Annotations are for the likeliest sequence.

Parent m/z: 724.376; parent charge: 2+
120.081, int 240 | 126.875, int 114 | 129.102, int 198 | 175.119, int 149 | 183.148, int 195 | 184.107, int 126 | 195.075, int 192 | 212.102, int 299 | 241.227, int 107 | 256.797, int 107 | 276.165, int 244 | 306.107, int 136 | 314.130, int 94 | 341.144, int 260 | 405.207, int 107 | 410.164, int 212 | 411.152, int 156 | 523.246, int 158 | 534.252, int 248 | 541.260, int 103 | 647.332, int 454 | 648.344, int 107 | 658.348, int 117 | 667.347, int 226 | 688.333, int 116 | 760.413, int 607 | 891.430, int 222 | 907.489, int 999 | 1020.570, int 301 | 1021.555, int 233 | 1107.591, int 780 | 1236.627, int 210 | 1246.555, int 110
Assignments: {"175.119": "y1+ +R", "276.165": "y2+ +T", "405.207": "y3+ +E", "534.252": "y4+ +E", "647.332": "y5+ +L", "760.413": "y6+ +L", "907.489": "y7+ +F", "1020.570": "y8+ +L", "1107.591": "y9+ +S", "1236.627": "y10+ +E", "667.347": "y11++ +P", "212.102": "b2+ +NP", "341.144": "b3+ +E", "541.260": "b5+ +SL", "688.333": "b6+ +F", "658.348": "y11-H2O++", "195.075": "b2-NH3+", "410.164": "b4-H2O+", "411.152": "b4-NH3+", "523.246": "b5-H2O+", "184.107": "a2+", "120.081": "immonium F"}
Proposed peptides:
  NPESLFLLEETR (confidence 99%)
Molecular formula: C64H102N16O22 | Protein: Unconventional myosin-Ie (hum-1, Q19901) | Residues whose order the peaks leave open: none

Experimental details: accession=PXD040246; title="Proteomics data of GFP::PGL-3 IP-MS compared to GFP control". The analysed material came from Caenorhabditis elegans. Recorded for this sample: material: embryos; treatment: heat stress (26 °C); extract: GFP-Trap immunoprecipitation. The protease used was trypsin. Recorded with HCD fragmentation (instrument: Orbitrap Exploris 480).